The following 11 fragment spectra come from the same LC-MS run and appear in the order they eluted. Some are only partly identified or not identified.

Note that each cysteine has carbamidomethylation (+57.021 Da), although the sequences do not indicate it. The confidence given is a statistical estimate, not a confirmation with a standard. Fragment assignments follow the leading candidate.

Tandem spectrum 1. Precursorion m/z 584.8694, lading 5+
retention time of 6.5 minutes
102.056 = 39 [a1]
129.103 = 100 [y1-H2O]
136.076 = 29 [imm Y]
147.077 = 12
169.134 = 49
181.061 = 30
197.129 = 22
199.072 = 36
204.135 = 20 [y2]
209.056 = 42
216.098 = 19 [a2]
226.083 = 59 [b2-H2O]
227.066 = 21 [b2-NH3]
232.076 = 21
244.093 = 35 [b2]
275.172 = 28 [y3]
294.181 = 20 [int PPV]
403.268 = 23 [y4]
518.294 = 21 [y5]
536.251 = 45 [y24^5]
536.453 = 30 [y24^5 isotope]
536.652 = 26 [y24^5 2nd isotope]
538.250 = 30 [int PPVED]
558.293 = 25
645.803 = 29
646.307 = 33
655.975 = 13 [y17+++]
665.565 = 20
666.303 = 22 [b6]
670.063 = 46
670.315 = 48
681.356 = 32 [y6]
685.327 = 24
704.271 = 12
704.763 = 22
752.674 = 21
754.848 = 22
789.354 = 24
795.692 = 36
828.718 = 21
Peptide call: ENPPVEDSSDEDDKRNQGNLYDKAGK 90%
Formula: C119H186N36O50; Share of listed intensity explained: 51%; Bonds covered: 8 of 25

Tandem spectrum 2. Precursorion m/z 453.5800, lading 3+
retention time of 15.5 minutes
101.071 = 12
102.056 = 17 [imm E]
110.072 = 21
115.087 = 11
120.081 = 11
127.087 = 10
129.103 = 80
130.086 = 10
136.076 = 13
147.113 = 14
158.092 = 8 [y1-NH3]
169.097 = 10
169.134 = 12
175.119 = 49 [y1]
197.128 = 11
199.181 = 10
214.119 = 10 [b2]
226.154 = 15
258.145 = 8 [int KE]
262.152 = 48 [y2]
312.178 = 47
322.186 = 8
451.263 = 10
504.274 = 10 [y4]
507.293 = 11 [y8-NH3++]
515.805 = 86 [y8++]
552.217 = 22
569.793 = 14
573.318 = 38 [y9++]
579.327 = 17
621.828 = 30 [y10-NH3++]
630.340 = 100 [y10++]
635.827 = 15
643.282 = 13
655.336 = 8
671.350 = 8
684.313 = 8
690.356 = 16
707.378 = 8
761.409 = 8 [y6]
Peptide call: VNDLRKELESR 90%
Formula: C56H99N19O20; Share of listed intensity explained: 49%; Bonds covered: 7 of 10

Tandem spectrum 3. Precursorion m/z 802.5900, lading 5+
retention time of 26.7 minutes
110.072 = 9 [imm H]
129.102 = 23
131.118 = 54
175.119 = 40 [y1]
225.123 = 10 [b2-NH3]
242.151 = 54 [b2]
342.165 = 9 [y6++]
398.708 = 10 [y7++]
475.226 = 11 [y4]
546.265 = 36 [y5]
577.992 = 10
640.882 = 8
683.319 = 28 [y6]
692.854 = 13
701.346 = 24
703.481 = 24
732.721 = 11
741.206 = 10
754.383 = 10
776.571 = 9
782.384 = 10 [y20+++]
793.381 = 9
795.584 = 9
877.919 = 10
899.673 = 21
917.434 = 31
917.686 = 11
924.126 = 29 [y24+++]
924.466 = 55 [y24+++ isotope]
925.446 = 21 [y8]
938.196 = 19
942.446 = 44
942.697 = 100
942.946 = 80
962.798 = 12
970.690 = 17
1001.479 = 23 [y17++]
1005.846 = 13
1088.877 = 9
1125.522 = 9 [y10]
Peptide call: LQTASDESYKDPTNIQSKHQKHQAFEAELHANADR with an M+1 precursor 70% or LQTASDESYKDPTN[+0.9840]IQSKHQKHQAFEAELHANADR 10% or LQTASDESYKDPTNIQ[+0.9840]SKHQKHQAFEAELHANADR 5%

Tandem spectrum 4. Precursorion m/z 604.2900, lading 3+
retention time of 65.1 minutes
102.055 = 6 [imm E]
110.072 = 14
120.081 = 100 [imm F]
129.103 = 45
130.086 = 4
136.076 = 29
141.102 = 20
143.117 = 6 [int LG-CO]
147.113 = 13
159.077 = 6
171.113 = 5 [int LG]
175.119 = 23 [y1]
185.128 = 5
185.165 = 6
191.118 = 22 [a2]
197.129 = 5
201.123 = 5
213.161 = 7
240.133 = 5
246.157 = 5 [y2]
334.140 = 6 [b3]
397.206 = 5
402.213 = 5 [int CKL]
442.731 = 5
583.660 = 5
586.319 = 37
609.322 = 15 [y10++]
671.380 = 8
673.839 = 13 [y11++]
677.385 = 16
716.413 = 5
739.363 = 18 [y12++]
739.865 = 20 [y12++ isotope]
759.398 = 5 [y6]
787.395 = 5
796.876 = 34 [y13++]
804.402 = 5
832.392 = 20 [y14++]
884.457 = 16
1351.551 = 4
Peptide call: FADMECKLGEIDRAR 99%
Formula: C75H123N23O25S2; Share of listed intensity explained: 53%; Bonds covered: 8 of 14

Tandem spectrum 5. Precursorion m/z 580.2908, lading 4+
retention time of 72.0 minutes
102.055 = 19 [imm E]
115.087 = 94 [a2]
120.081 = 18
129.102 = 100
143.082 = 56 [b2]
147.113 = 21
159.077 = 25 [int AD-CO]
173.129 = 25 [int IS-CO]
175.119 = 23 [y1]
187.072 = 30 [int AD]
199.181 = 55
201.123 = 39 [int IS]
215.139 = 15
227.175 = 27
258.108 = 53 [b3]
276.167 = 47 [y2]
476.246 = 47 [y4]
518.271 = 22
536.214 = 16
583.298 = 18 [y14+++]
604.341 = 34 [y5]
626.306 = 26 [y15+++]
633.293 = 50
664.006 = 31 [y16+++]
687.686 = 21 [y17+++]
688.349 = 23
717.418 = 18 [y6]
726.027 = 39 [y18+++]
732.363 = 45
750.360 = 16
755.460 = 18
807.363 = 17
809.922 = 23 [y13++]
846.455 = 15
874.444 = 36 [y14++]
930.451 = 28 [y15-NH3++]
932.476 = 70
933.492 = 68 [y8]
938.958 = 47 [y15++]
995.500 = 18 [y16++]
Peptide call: AADALEEQQRCISELKAETR 99%
Formula: C94H160N30O36S; Share of listed intensity explained: 62%; Bonds covered: 12 of 19

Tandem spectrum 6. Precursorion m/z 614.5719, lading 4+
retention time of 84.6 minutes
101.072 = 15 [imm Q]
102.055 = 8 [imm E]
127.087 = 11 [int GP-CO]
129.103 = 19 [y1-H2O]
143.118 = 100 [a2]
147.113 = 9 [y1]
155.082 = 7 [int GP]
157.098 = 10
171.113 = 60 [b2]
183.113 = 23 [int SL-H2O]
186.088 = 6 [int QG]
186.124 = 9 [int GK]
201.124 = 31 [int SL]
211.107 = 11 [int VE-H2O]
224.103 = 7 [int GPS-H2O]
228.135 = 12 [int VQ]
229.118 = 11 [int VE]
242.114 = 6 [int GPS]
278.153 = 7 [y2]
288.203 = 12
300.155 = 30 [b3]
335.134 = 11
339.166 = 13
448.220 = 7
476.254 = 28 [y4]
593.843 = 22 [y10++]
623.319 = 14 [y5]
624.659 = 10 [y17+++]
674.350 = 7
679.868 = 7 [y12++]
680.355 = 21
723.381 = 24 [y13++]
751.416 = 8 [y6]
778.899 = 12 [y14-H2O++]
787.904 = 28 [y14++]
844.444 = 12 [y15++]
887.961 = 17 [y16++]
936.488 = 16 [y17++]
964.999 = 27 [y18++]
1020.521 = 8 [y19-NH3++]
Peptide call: AVEVQGPSLESGDHGKIKFPTMK 99%
Formula: C108H175N29O34S; Share of listed intensity explained: 88%; Bonds covered: 15 of 22

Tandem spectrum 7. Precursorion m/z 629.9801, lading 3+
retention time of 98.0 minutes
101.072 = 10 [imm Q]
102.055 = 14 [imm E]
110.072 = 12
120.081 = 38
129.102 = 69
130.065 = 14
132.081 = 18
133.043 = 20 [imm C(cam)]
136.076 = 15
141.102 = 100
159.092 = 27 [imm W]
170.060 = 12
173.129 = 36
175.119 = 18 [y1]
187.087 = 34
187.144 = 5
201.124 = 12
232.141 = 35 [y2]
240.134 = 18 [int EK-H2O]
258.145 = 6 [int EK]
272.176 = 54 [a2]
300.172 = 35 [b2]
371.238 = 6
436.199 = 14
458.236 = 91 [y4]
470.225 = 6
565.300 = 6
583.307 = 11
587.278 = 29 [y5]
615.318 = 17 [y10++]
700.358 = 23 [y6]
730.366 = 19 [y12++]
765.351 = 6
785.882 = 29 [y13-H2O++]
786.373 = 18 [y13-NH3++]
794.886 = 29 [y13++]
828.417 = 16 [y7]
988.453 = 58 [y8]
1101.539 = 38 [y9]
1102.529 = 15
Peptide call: LWETEKICQLEPEGR 99%
Formula: C82H130N22O27S; Share of listed intensity explained: 59%; Bonds covered: 11 of 14

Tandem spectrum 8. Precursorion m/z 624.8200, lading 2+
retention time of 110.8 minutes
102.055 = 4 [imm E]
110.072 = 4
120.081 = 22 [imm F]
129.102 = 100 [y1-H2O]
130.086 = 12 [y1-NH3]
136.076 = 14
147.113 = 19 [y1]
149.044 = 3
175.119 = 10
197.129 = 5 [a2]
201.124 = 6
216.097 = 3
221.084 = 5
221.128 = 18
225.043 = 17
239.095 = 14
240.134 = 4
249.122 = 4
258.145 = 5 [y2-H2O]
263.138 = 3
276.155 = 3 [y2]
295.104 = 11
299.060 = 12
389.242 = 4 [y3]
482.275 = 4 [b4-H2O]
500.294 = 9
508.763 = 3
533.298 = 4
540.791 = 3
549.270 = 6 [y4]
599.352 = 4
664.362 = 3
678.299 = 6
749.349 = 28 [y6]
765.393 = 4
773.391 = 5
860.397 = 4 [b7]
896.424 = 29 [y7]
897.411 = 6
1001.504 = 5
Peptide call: [-17.0265]-QLKFAECLEK 99%
Formula: C56H89N13O17S; Share of listed intensity explained: 57%; Bonds covered: 6 of 9

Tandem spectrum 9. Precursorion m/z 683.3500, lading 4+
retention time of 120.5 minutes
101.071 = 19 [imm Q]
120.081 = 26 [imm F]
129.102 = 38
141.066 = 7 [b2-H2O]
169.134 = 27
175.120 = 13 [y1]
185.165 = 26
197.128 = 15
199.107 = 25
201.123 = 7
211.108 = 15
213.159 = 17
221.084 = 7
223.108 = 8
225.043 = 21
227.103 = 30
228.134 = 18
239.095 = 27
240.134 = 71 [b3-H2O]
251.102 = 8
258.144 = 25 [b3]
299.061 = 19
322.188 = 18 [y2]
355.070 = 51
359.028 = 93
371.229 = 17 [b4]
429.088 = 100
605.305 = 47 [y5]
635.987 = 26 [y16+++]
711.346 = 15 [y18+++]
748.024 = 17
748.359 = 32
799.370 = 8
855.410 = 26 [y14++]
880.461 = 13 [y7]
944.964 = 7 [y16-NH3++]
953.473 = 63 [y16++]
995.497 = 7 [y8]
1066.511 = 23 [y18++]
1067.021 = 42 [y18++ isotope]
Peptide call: GTVIVQPEPVLNEDKDDFKGPEFR with an M+1 precursor 90%
Formula: C122H189N31O40; Share of listed intensity explained: 43%; Bonds covered: 10 of 23

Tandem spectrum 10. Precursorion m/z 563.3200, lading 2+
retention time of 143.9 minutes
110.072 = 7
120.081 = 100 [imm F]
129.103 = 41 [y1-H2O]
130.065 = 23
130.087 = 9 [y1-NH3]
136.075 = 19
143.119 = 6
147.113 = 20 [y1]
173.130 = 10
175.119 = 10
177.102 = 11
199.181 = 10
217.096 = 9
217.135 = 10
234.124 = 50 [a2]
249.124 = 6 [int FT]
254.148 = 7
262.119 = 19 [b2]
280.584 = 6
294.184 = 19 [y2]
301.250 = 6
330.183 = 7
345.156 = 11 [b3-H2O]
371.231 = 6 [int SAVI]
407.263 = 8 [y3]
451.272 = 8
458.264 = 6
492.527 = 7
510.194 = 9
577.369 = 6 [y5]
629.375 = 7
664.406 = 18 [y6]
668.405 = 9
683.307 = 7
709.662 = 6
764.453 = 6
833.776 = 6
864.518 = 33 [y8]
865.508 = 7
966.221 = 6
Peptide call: NFTVSAVIFK 99%
Formula: C54H84N12O14; Share of listed intensity explained: 61%; Bonds covered: 6 of 9

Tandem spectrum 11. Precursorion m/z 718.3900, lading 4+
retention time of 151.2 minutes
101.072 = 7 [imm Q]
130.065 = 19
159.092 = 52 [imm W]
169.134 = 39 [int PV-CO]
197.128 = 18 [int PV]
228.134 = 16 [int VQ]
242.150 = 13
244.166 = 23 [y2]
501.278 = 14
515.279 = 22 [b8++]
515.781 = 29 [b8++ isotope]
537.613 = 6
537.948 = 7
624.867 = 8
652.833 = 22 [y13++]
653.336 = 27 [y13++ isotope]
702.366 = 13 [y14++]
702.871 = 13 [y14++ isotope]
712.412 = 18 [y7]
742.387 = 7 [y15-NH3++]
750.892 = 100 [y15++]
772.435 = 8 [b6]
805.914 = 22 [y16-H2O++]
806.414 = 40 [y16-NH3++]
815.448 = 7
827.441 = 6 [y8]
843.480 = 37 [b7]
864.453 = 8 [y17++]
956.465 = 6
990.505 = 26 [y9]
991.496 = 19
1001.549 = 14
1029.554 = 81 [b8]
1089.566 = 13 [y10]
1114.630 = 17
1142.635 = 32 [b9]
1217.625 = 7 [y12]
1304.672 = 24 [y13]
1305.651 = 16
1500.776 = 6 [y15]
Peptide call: LIRPEYAWIVQPVSGAVYDRPGASPK with an M+1 precursor 90%
Formula: C133H205N35O36; Share of listed intensity explained: 83%; Bonds covered: 13 of 25

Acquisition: Species sampled: Homo sapiens. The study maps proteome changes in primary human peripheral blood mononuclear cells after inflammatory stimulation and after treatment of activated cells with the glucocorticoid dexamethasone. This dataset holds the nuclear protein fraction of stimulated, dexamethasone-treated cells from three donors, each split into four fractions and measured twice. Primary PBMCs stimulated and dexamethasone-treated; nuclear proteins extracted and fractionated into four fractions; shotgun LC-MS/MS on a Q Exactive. Sample details: material: peripheral blood mononuclear cells; treatment: inflammatory stimulation plus dexamethasone; extract: nuclear proteins; method: Q Exactive LC-MS/MS. Protein digestion was performed with trypsin. Acquired with HCD fragmentation.